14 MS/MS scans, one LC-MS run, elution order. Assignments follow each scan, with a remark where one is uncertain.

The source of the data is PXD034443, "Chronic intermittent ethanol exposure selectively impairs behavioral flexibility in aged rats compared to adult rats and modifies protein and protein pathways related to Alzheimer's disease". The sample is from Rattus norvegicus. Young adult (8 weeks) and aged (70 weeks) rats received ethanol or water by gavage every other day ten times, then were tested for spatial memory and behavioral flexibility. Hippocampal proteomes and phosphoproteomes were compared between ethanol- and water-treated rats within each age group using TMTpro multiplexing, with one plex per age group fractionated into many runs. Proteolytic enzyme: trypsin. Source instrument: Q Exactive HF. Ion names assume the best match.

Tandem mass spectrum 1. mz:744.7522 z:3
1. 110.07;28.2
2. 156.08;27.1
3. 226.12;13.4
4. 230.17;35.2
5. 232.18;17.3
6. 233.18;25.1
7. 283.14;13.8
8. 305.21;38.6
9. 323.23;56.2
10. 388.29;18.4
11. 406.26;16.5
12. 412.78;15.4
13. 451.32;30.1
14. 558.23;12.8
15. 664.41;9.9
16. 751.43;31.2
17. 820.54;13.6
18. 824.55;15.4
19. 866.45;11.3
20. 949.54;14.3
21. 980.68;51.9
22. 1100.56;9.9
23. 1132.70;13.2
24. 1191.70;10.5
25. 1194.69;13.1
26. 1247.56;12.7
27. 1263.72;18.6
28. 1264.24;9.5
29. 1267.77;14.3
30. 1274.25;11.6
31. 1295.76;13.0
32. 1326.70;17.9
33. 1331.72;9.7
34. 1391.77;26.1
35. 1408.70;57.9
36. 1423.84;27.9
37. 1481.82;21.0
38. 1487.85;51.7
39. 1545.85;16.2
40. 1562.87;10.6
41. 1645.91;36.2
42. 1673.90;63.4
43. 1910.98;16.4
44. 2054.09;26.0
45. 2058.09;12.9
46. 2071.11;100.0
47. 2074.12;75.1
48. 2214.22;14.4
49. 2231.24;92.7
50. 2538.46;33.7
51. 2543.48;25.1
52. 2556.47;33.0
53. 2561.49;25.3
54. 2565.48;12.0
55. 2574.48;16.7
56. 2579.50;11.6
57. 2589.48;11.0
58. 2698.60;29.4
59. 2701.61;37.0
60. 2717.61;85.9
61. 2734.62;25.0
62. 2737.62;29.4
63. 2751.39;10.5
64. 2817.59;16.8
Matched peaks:
451.32 y1 +K[TMTpro]
751.43 y4 +GNE
866.45 y5 +N[Deamidated]
1100.56 y7 +YA
1408.70 y10 +PPN
824.55 b2 +[TMTpro]-SK[TMTpro]
412.78 b2++
1132.70 b5 +PPN
1295.76 b6 +Y
1481.82 b8 +AN[Deamidated]
1267.77 a6
305.21 intact tag
Peptide matches:
1. [TMTpro]-SK[TMTpro]PPNYAN[Deamidated]GNEK[TMTpro]: 0.70
Precursor neutral mass: 2231.235 Da

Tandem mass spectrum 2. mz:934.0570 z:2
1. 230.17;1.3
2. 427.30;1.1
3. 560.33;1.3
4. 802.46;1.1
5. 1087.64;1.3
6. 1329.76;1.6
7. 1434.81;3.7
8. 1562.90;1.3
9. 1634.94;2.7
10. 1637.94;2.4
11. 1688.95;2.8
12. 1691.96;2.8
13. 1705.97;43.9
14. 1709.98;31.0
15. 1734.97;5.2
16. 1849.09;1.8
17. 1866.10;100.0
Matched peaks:
802.46 y4
1329.76 b6
Peptide matches:
1. [TMTpro]-K[TMTpro]QAEIESK[TMTpro] and a sodium ion in place of a proton (+21.982 Da), position not fixed by the fragments: 0.40
Precursor neutral mass: 1866.099 Da

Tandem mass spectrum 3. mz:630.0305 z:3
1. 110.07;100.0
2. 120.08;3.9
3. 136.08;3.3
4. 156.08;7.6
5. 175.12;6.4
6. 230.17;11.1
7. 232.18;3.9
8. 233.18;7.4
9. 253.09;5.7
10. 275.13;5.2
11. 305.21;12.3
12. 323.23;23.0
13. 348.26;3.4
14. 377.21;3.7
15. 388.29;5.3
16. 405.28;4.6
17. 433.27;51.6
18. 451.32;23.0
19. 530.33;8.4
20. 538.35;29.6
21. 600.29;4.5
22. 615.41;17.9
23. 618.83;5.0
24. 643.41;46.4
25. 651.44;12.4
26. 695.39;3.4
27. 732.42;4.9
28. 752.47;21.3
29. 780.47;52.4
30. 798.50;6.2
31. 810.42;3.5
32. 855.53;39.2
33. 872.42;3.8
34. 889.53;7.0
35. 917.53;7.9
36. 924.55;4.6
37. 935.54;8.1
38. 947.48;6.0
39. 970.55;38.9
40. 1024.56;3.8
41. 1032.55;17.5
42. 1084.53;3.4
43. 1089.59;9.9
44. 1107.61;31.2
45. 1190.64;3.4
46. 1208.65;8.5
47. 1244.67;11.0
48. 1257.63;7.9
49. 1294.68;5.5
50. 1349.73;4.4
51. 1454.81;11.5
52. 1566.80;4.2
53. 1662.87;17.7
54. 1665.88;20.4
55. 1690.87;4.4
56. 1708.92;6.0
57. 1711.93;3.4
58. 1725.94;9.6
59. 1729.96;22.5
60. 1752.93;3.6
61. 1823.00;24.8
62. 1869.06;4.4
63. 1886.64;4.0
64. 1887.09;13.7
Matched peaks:
451.32 y1 +K[TMTpro]
538.35 y2 +S
651.44 y3 +I
798.50 y4 +F
855.53 y5 +G
970.55 y6 +N[Deamidated]
1107.61 y7 +H
1244.67 y8 +H
1454.81 y10 +PI
433.27 b1 +[TMTpro]-Q
530.33 b2 +P
643.41 b3 +I
780.47 b4 +H
917.53 b5 +H
1032.55 b6 +N[Deamidated]
618.83 b8++ +GF
1349.73 b9 +I
405.28 a1
615.41 a3
752.47 a4
889.53 a5
1887.09 prec
253.09 int. HN[Deamidated]
275.13 int. HH
600.29 int. PIHHN[Deamidated]
110.07 immonium H
120.08 immonium F
305.21 intact tag
Peptide matches:
1. [TMTpro]-QPIHHN[Deamidated]GFISK[TMTpro] at M+1: 0.90
Calculated mass: 1886.0660 Da
Share of listed intensity explained: 68%
Precursor neutral mass: 1887.070 Da (M+1 peak)

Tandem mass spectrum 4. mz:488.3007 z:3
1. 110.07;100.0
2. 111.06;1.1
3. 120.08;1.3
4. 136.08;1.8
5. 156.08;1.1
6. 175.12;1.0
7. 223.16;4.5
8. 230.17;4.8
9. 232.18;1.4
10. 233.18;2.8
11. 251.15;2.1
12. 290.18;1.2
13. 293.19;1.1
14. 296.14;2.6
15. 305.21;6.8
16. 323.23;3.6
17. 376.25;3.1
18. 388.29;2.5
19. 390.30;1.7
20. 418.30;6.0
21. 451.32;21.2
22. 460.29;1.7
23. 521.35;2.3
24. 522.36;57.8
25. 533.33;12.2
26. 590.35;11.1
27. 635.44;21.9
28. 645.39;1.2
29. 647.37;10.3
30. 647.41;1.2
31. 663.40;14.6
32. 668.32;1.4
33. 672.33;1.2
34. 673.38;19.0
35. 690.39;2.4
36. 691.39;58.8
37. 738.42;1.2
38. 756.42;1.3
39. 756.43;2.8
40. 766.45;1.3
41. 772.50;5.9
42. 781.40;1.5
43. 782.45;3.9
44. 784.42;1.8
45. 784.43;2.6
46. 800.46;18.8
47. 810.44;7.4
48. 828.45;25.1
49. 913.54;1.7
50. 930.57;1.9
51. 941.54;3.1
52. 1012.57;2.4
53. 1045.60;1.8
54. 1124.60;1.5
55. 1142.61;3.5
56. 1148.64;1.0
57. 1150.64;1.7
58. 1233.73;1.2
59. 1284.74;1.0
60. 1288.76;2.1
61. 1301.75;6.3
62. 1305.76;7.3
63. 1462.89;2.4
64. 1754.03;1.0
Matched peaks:
451.32 y1 +K[TMTpro]
522.36 y2 +A
635.44 y3 +I
772.50 y4 +H
930.57 y6 +GT
1045.60 y7 +D
418.30 b1 +[TMTpro]-I
533.33 b2 +D
590.35 b3 +G
691.39 b4 +T
828.45 b5 +H
941.54 b6 +I
1012.57 b7 +A
913.54 y6-NH3
673.38 b4-H2O
810.44 b5-H2O
390.30 a1
663.40 a4
800.46 a5
1462.89 prec
223.16 int. HI-CO
251.15 int. HI
296.14 int. GTH
110.07 immonium H
305.21 intact tag
Peptide matches:
1. [TMTpro]-IDGTHIAK[TMTpro]: 0.99
Calculated mass: 1461.8801 Da
Precursor error: +0.1 ppm
Share of listed intensity explained: 82%
Precursor neutral mass: 1461.880 Da

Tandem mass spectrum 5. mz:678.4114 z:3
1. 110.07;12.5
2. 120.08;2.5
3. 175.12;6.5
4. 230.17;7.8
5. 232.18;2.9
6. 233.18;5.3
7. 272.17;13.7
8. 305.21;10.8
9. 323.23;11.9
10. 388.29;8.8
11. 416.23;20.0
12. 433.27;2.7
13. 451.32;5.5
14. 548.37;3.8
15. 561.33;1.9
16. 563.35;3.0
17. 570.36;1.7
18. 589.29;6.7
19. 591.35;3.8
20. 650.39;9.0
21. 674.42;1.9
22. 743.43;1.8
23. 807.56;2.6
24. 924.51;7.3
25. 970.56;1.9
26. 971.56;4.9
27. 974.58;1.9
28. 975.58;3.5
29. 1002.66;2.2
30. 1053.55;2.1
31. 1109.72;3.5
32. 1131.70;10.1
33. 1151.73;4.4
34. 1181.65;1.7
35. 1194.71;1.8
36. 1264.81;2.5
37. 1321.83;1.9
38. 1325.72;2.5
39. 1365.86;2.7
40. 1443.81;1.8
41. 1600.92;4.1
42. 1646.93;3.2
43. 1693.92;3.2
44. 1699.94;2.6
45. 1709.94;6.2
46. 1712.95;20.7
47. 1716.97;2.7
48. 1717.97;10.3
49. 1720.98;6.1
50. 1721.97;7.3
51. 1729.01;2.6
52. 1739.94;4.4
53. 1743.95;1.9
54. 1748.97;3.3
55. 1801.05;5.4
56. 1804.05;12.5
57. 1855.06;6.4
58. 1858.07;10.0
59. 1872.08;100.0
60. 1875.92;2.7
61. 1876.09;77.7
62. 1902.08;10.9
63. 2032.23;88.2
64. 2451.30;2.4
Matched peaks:
451.32 y1 +K[TMTpro]
548.37 y2 +P
1109.72 y4 +EK[TMTpro]
433.27 b1 +[TMTpro]-Q
561.33 b2 +Q
674.42 b3 +I
924.51 b5 +LD[Cation:Na]
1053.55 b6 +E
743.43 b7++ +K[TMTpro]
305.21 intact tag
Peptide matches:
1. [TMTpro]-QQILDEK[TMTpro]PK[TMTpro] with a sodium ion in place of a proton (+21.982 Da); the site is not settled: 0.40
Precursor neutral mass: 2032.212 Da

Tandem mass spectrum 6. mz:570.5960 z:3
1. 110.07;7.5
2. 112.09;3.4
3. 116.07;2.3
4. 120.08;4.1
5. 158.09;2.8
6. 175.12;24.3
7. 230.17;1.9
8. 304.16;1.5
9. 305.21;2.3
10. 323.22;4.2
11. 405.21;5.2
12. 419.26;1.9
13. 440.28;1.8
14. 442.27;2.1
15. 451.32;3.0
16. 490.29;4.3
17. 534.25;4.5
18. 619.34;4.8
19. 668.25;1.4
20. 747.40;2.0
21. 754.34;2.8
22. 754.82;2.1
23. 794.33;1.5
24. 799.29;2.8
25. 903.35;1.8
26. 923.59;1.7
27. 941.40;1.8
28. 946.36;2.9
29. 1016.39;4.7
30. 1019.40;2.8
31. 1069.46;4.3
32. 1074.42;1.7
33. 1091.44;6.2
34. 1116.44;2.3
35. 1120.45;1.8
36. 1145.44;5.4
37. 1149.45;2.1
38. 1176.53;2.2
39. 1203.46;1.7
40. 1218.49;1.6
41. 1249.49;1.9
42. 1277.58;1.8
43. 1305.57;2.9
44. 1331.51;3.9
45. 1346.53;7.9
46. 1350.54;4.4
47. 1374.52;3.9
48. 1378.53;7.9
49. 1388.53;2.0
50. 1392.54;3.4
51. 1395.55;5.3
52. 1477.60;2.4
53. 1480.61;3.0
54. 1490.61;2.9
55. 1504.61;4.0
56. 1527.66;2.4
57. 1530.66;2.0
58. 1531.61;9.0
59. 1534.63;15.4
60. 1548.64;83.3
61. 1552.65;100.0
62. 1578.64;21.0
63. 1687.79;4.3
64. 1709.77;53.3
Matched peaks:
175.12 y1 +R
304.16 y2 +E
405.21 y3 +T
534.25 y4 +E
794.33 y6 +ME
941.40 y7 +F
1069.46 y8 +Q
419.26 b2 +[TMTpro]-GG
490.29 b3 +A
1176.53 b8
1305.57 b9 +E
158.09 y1-NH3
1203.46 y9-NH3
1331.51 y11-NH3
1277.58 a9
1709.77 prec
112.09 immonium R-NH3
120.08 immonium F
305.21 intact tag
Peptide matches:
1. [TMTpro]-GGAEQFMEETER + a sodium ion in place of a proton (+21.982 Da) (site open): 0.40
Precursor neutral mass: 1708.766 Da

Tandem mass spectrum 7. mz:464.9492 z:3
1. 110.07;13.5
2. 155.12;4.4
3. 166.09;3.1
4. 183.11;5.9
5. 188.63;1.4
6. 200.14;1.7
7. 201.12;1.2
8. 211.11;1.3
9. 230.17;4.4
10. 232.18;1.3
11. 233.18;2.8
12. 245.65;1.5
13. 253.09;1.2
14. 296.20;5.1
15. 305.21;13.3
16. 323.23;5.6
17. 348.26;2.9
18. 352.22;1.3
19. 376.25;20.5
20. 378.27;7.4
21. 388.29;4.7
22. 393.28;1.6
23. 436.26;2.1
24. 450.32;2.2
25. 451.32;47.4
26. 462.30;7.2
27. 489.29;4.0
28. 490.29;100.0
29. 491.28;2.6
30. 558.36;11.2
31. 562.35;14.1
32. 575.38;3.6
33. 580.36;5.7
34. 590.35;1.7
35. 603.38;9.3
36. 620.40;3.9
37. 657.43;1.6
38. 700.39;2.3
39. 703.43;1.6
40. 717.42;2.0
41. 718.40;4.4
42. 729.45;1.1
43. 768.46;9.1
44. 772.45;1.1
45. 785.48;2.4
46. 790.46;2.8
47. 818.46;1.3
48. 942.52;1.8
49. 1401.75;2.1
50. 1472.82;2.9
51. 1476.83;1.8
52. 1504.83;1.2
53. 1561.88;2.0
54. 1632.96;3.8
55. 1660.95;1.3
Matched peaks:
451.32 y1 +K[TMTpro]
580.36 y2 +E
790.46 y4 +N[Ammonia-loss]I
376.25 b1 +[TMTpro]-A
490.29 b2 +N
603.38 b3 +I
700.39 b4 +N[Ammonia-loss]
942.52 b6 +IE
562.35 y2-H2O
772.45 y4-H2O
348.26 a1
462.30 a2
575.38 a3
183.11 int. IN[Ammonia-loss]-CO
211.11 int. IN[Ammonia-loss]
305.21 intact tag
Peptide matches:
1. [TMTpro]-ANIN[Ammonia-loss]IEK[TMTpro]: 0.70
Precursor neutral mass: 1391.826 Da

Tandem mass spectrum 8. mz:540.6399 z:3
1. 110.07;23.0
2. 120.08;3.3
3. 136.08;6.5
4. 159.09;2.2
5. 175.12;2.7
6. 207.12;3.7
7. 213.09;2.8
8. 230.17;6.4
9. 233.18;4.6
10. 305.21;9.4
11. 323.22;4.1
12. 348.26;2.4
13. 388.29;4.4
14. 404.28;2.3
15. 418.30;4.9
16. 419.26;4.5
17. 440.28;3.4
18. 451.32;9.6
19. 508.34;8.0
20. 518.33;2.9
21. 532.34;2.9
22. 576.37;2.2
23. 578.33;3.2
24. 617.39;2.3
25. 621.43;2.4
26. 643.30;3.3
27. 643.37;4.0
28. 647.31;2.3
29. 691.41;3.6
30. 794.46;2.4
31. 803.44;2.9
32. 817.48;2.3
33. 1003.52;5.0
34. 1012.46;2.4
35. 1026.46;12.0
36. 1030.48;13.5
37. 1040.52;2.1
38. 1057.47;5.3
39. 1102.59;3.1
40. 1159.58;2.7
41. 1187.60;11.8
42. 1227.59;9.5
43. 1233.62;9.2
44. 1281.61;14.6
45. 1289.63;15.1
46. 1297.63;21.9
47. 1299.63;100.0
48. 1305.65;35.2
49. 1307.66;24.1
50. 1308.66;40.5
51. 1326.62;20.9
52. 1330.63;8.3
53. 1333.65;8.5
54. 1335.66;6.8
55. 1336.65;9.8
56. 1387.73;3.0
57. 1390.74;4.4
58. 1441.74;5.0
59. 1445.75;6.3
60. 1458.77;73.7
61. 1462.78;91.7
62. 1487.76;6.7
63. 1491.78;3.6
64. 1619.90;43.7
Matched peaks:
451.32 y1 +K[TMTpro]
508.34 y2 +G
621.43 y3 +L
1003.52 y6 +AE[Cation:Na]C[Carbamidomethyl]
1102.59 y7 +V
419.26 b1 +[TMTpro]-N
518.33 b2 +V
617.39 b3 +V
1619.90 prec
305.21 intact tag
Peptide matches:
1. [TMTpro]-NVVAEC[Carbamidomethyl]LGK[TMTpro] + a sodium ion in place of a proton (+21.982 Da) (site open): 0.40
Precursor neutral mass: 1618.898 Da

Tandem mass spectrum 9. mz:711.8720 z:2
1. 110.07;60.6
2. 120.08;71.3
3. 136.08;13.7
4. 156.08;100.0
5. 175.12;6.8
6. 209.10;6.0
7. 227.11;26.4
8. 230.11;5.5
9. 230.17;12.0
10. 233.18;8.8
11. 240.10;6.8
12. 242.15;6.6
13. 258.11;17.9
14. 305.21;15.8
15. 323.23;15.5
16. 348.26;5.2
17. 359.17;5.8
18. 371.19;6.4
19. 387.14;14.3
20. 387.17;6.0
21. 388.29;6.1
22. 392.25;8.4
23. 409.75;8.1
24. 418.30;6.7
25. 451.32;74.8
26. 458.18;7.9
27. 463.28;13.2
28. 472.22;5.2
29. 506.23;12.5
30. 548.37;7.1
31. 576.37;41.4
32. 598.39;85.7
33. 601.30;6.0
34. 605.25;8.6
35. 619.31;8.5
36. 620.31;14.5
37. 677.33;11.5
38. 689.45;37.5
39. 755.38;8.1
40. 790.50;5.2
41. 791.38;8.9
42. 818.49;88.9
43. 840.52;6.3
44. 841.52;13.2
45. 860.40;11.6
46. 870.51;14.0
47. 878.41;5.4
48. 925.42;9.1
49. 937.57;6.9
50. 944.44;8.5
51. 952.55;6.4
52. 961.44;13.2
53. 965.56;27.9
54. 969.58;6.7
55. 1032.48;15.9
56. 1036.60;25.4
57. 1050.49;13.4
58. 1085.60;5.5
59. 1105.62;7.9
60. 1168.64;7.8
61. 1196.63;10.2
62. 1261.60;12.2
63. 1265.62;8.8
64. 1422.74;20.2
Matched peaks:
156.08 y1 +H
227.11 y2 +A
387.14 y3 +C[Carbamidomethyl]
458.18 y4 +A
605.25 y5 +F
392.25 b1 +[TMTpro]-S
463.28 b2 +A
576.37 b3 +L
689.45 b4 +L
818.49 b5 +E
965.56 b6 +F
1036.60 b7 +A
1196.63 b8 +C[Carbamidomethyl]
209.10 y2-H2O
548.37 a3
790.50 a5
937.57 a6
1168.64 a8
1422.74 prec
110.07 immonium H
120.08 immonium F
305.21 intact tag
Peptide matches:
1. [TMTpro]-SALLEFAC[Carbamidomethyl]AH: 0.99
Calculated mass: 1421.7298 Da
Precursor error: -0.2 ppm
Share of listed intensity explained: 53%
Precursor neutral mass: 1421.729 Da

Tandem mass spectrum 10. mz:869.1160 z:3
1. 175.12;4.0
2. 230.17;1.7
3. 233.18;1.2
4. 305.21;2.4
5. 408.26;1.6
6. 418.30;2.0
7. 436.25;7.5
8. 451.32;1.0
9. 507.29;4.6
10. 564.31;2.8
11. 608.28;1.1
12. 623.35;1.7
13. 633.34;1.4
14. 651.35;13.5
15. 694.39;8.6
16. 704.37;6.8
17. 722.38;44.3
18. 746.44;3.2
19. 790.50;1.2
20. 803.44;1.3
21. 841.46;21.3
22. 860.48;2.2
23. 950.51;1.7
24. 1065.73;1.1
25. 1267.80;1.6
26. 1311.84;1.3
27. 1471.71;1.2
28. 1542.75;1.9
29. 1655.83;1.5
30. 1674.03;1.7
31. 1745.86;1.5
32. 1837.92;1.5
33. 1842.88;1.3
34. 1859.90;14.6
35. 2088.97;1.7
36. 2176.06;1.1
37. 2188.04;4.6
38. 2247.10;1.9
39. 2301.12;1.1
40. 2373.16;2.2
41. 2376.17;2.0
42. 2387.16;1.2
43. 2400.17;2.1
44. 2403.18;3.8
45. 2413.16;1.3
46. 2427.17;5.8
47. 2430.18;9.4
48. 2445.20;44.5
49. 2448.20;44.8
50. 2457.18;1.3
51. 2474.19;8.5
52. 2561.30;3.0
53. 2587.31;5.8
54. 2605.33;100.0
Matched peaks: no ion series assigned
Peptide matches: not identified
Precursor neutral mass: 2604.326 Da

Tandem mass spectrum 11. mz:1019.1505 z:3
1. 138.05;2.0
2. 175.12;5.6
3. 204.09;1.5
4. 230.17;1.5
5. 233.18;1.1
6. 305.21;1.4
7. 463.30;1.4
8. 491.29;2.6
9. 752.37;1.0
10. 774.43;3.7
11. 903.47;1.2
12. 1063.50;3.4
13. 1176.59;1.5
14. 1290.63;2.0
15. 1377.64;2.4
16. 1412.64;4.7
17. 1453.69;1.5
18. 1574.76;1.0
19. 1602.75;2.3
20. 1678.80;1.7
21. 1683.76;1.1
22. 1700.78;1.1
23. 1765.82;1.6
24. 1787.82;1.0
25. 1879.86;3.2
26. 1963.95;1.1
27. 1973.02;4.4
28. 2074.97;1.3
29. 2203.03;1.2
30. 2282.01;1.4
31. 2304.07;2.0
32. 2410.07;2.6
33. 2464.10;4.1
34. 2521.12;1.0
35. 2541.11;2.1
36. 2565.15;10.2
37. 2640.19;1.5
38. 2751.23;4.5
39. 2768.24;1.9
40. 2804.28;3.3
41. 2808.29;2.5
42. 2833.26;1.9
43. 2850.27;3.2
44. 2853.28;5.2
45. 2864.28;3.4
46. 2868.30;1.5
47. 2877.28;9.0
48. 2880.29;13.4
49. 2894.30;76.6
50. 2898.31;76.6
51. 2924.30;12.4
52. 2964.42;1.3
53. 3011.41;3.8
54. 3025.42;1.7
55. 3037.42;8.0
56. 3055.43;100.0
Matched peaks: no ion series assigned
Peptide matches: unassigned
Precursor neutral mass: 3054.430 Da

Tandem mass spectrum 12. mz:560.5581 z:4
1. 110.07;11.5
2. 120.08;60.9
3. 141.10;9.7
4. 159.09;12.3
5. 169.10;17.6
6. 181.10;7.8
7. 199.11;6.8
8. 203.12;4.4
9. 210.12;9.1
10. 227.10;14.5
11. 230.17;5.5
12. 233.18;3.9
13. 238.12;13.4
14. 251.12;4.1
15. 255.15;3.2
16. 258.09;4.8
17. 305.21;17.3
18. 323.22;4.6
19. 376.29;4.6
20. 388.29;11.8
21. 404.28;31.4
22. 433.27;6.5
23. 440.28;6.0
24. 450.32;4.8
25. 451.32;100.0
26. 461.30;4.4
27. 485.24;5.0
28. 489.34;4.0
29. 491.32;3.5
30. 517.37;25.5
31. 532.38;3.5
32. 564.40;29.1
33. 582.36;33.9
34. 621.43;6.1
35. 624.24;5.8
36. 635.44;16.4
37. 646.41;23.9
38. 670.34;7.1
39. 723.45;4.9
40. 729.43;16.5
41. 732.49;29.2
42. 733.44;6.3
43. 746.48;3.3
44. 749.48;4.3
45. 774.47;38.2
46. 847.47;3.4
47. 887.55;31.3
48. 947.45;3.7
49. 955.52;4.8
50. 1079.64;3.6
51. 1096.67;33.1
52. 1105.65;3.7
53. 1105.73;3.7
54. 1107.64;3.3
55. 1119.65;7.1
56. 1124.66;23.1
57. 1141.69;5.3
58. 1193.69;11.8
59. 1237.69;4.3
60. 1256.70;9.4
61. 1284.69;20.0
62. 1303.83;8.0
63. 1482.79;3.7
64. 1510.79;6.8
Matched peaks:
451.32 y1 +K[TMTpro]
582.36 y2 +M
729.43 y3 +F
955.52 y5 +PE
404.28 b1 +[TMTpro]-V
517.37 b2 +I
646.41 b3 +E
774.47 b4 +Q
887.55 b5 +L
1124.66 b8 +GT[Dehydrated]P
1284.69 b9 +C[Carbamidomethyl]
1510.79 b11 +PE
1107.64 b8-NH3
376.29 a1
746.48 a4
1096.67 a8
1256.70 a9
1482.79 a11
181.10 int. T[Dehydrated]P
199.11 int. PE-CO
227.10 int. PE
238.12 int. GT[Dehydrated]P
258.09 int. PC[Carbamidomethyl]
120.08 immonium F
305.21 intact tag
Peptide matches:
1. [TMTpro]-VIEQLGT[Dehydrated]PC[Carbamidomethyl]PEFMK[TMTpro]: 0.85
Calculated mass: 2238.2038 Da
Precursor error: -0.2 ppm
Share of listed intensity explained: 64%
Precursor neutral mass: 2238.203 Da

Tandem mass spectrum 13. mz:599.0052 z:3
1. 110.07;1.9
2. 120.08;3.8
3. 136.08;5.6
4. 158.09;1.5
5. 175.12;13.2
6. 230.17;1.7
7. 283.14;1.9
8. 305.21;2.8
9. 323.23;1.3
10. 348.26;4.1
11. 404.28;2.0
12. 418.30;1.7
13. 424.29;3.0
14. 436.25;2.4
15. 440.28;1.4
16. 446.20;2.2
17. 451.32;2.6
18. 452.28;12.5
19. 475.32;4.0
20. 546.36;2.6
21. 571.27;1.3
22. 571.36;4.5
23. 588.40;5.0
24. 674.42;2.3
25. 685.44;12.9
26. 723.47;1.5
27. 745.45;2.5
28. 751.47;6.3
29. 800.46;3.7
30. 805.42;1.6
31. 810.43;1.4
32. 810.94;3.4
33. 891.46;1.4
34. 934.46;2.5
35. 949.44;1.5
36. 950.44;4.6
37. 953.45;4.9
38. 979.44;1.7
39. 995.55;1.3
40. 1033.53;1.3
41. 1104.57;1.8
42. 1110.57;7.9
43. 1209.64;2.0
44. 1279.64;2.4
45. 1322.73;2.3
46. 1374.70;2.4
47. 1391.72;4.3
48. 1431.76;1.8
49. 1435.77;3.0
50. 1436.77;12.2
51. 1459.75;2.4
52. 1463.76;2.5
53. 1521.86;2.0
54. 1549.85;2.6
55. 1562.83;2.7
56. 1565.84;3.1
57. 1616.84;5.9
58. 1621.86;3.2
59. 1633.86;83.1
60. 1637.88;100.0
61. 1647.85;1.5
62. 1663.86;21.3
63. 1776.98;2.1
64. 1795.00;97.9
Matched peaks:
175.12 y1 +R
685.44 y6
800.46 y7 +D
1391.72 y13
404.28 b1 +[TMTpro]-V
475.32 b2 +A
546.36 b3 +A
674.42 b4 +Q
745.45 b5 +A
995.55 b7 +VE[Cation:Na]
1110.57 b8 +D
1209.64 b9 +V
1322.73 b10 +L
1436.77 b11 +N
1549.85 b12 +I
158.09 y1-NH3
934.46 y8-NH3
1033.53 y9-NH3
1104.57 y10-NH3
1374.70 y13-NH3
1521.86 a12
1795.00 prec
305.21 intact tag
Peptide matches:
1. [TMTpro]-VAAQAVEDVLNIAR with a sodium ion in place of a proton (+21.982 Da) (unlocalised): 0.90
Precursor neutral mass: 1793.994 Da

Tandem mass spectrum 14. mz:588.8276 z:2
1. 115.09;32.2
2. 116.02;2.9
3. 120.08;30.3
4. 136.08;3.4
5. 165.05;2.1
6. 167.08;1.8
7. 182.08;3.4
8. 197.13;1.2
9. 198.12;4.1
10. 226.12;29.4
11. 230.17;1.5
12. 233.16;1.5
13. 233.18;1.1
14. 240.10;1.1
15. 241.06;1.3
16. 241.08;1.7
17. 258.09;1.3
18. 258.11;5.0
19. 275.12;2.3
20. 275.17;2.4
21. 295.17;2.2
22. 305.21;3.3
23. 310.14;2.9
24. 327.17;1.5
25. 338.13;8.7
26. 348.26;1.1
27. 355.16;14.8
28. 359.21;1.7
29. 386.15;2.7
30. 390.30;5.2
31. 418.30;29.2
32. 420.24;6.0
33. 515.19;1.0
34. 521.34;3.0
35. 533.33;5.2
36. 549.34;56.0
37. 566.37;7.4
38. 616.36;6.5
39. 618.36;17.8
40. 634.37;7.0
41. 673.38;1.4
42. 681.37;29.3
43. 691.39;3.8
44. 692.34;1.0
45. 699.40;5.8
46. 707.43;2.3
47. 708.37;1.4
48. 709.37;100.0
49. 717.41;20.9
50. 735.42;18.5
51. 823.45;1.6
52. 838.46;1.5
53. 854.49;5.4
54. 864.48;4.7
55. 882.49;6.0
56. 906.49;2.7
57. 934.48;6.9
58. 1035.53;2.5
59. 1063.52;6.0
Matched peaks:
182.08 y1 +Y
295.17 y2 +L
420.24 b1 +[TMTpro]-D
533.33 b2 +L
634.37 b3 +T
735.42 b4 +T
882.49 b5 +F
616.36 b3-H2O
717.41 b4-H2O
864.48 b5-H2O
707.43 a4
854.49 a5
120.08 immonium F
136.08 immonium Y
305.21 intact tag
Peptide matches:
1. [TMTpro]-DLTTFLY: 0.99
Calculated mass: 1175.6399 Da
Precursor error: +0.7 ppm
Share of listed intensity explained: 23%
Precursor neutral mass: 1175.641 Da